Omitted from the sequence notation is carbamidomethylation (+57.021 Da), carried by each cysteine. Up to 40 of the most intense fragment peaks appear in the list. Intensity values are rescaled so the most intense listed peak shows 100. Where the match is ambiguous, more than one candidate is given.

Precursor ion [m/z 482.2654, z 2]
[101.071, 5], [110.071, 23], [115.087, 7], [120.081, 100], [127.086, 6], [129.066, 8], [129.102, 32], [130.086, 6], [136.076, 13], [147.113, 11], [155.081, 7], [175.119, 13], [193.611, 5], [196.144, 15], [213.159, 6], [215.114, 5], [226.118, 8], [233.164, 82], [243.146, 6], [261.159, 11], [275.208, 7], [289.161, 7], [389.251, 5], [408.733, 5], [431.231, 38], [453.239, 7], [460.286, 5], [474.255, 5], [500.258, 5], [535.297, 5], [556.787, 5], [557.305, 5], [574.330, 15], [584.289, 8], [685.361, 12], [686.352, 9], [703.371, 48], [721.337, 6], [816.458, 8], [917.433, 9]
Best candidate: FIENANKK, 0.99
PTMs: none
Elemental formula: C43H70N12O13
Precursor mass error: -2.4 ppm
Matched intensity: 63%
Protein match: Glutamine and serine-rich protein 1 (QSER1, Q2KHR3)
Species: Homo sapiens
Observed mass: 962.516 Da
Order not fixed by the main ion series: none
Assigned peaks:
- 147.113: y1
- 275.208: y2
- 389.251: y3
- 460.286: y4
- 574.330: y5
- 703.371: y6
- 816.458: y7
- 408.733: y7++
- 261.159: b2
- 129.102: y1-H2O
- 130.086: y1-NH3
- 557.305: y5-NH3
- 685.361: y6-H2O
- 686.352: y6-NH3
- 243.146: b2-H2O
- 233.164: a2
- 120.081: imm F

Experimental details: Organism of origin: Homo sapiens. Tandem mass spectra were obtained by HCD.